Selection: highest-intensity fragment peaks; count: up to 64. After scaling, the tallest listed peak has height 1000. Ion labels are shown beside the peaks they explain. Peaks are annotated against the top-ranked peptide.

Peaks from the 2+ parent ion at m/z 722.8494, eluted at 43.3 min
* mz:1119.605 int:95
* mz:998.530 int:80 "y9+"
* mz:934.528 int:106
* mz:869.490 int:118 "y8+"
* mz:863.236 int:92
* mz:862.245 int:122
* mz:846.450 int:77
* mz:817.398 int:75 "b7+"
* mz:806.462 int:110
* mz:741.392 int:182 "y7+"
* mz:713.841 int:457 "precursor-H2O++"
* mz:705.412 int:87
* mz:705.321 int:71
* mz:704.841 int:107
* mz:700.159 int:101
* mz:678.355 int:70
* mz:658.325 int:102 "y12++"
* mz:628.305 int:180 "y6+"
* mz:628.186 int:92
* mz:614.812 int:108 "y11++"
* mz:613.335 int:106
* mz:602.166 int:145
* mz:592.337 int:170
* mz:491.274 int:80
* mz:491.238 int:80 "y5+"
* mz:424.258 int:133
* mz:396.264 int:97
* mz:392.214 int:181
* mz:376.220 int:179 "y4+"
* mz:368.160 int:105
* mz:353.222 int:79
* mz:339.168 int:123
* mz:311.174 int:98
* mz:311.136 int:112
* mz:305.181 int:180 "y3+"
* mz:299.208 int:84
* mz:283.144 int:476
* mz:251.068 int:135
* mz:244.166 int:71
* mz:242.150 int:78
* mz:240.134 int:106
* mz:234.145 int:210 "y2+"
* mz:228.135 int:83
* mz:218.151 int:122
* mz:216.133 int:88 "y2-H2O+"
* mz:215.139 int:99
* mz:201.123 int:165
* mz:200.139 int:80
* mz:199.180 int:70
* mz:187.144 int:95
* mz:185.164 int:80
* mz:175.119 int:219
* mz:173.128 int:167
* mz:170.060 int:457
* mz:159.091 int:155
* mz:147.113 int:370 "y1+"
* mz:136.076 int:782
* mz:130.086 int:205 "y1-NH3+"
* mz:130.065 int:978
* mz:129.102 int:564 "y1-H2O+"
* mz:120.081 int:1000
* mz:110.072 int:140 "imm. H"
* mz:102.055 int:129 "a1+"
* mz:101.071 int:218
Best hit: ESTEEKLHDAASK - very strong, 99%
Error: +0.1 ppm
Intensity explained: 29%
Bonds covered: 11 of 12
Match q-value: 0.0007
Protein: Kinesin-like protein KIF11 (KIF11, P52732)
Species: Homo sapiens
Neutral mass: 1443.684 Da

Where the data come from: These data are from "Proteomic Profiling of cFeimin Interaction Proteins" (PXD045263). organism=Homo sapiens. The sample: strain: HSkMC; material: skeletal muscle cells; genotype: overexpression of Flag-tagged cFeimin; treatment: adenoviral infection; bait Flag-cFeimin; time: 48 h differentiation; extract: anti-Flag (DYKDDDK) agarose pull-down; fraction: gel region 75-150 kDa. enzyme=trypsin. Instrument used: Orbitrap Fusion. Fragmentation used: HCD.